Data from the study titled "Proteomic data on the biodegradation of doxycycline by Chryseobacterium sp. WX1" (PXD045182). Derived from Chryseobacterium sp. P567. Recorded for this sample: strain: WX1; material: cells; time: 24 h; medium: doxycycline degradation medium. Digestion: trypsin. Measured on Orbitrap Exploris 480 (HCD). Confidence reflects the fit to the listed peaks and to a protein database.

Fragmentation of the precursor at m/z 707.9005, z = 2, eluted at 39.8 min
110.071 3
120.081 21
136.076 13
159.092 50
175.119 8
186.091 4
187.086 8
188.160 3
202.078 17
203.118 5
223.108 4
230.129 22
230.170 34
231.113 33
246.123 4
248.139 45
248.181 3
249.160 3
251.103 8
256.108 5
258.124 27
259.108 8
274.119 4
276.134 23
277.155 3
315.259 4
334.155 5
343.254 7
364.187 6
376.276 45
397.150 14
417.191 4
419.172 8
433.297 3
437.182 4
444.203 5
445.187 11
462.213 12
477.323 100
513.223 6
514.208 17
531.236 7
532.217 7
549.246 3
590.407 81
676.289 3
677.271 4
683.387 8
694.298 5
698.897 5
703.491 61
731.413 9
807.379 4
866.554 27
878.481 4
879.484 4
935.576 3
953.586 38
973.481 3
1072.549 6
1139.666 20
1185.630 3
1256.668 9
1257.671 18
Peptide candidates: {"QFWSYLITK[TMT6plex]": "secure"}
Modified residues: a TMT 6/10/11-plex tag on K9
Molecular formula: C67[13C]4H104N13[15N]O16
Calculated mass: 1413.7859 Da
Mass error: +0.4 ppm
Backbone bonds with an ion: 7 of 8
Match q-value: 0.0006
Source protein: Probable malate:quinone oxidoreductase (mqo, A0AAJ1R5A9)
Protein positions: 99-107
Observed mass: 1413.786 Da
Explained peaks:
110.071 3 none
120.081 21 Imm-F
136.076 13 Imm-Y
159.092 50 Imm-W
175.119 8 none
186.091 4 none
187.086 8 none
188.160 3 none
202.078 17 none
203.118 5 none
223.108 4 int. SY-28
230.129 22 none
230.170 34 cleaved tag
231.113 33 none
246.123 4 int. WS-28
248.139 45 a2
248.181 3 none
249.160 3 int. YL-28
251.103 8 int. SY
256.108 5 int. WS-18
258.124 27 b2-18
259.108 8 b2-17
274.119 4 int. WS
276.134 23 b2
277.155 3 int. YL
315.259 4 none
334.155 5 int. FW
343.254 7 none
364.187 6 int. SYL
376.276 45 y1
397.150 14 none
417.191 4 none
419.172 8 int. WSY-18
433.297 3 none
437.182 4 int. WSY
444.203 5 b3-18
445.187 11 b3-17
462.213 12 b3
477.323 100 y2
513.223 6 none
514.208 17 none
531.236 7 b4-18
532.217 7 b4-17
549.246 3 b4
590.407 81 y3
676.289 3 none
677.271 4 none
683.387 8 none
694.298 5 b5-18
698.897 5 p-18^2
703.491 61 y4
731.413 9 none
807.379 4 b6-18
866.554 27 y5
878.481 4 none
879.484 4 none
935.576 3 y6-18
953.586 38 y6
973.481 3 none
1072.549 6 none
1139.666 20 y7
1185.630 3 none
1256.668 9 none
1257.671 18 none